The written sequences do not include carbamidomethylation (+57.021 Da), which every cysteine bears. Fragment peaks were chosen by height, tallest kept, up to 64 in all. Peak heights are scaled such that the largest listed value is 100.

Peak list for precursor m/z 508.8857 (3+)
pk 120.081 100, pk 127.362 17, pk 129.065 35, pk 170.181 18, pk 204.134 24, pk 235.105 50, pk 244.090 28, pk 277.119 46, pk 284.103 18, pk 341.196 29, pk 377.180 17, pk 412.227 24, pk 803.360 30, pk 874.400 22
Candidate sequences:
1. AGDFEMADFEAHGK	high
Molecular formula: C66H93N17O23S
Precursor mass error: +0.1 ppm
Share of listed intensity explained: 74%
Protein match: Oligoendopeptidase F, putative (SPD_1571, A0A0H2ZPT7)
Residues: 173-186
Taxon: Streptococcus pneumoniae
Observed mass: 1523.635 Da
Order taken from the database: A1-G2, F4-M6, D8-E10, G13-K14
Interpreted peaks:
pk 120.081 100 "imm F", pk 127.362 17 "?", pk 129.065 35 "b2", pk 170.181 18 "?", pk 204.134 24 "y2", pk 235.105 50 "?", pk 244.090 28 "b3", pk 277.119 46 "int. FE", pk 284.103 18 "?", pk 341.196 29 "y3", pk 377.180 17 "?", pk 412.227 24 "y4", pk 803.360 30 "y7", pk 874.400 22 "y8"

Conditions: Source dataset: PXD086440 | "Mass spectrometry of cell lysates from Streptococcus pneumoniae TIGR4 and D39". Organisms in this study: Streptococcus pneumoniae TIGR4 and Streptococcus pneumoniae D39. Digestion: trypsin. Data were collected on Q Exactive HF.